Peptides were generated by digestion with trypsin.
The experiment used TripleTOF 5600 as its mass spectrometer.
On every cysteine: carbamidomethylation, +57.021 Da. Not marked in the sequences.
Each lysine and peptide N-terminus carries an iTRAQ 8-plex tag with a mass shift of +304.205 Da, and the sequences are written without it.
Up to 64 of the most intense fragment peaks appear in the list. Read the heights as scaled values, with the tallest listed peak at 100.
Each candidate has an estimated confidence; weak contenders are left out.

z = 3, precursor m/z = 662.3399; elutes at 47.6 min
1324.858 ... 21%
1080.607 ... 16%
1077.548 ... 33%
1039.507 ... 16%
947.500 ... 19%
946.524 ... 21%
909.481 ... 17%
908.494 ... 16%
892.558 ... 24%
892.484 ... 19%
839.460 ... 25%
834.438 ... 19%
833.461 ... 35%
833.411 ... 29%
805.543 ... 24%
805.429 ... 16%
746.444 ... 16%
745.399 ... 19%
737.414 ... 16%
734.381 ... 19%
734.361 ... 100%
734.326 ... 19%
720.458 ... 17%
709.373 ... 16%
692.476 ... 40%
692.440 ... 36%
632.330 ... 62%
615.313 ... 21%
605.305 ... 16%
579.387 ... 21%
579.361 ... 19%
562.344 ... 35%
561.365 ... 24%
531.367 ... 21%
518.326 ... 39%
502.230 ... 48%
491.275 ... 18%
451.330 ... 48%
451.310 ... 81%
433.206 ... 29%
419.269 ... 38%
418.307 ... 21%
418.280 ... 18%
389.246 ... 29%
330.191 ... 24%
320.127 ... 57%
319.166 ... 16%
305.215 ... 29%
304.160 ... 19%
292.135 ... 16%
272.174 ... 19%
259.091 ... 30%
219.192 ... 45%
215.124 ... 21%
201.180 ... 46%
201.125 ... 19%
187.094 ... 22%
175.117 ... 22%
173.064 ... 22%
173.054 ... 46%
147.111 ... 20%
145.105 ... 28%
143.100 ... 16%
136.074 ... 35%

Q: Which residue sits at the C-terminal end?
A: It is arginine (R).

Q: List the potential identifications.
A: DANEVLMYLGADTLR 0.99

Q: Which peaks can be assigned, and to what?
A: 136.074 [imm Y] | 175.117 [y1] | 389.246 [y3] | 491.275 [b2] | 605.305 [b3] | 615.313 [y6-NH3] | 632.330 [y6] | 734.361 [b4] | 805.429 [a5] | 833.411 [b5] | 908.494 [y8] | 946.524 [b6] | 1039.507 [y9] | 1077.548 [b7]

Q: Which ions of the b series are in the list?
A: b2, b3, b4, b5, b6 and b7.

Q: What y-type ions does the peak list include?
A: y1, y3, y6, y8 and y9.

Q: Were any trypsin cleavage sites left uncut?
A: Zero missed sites.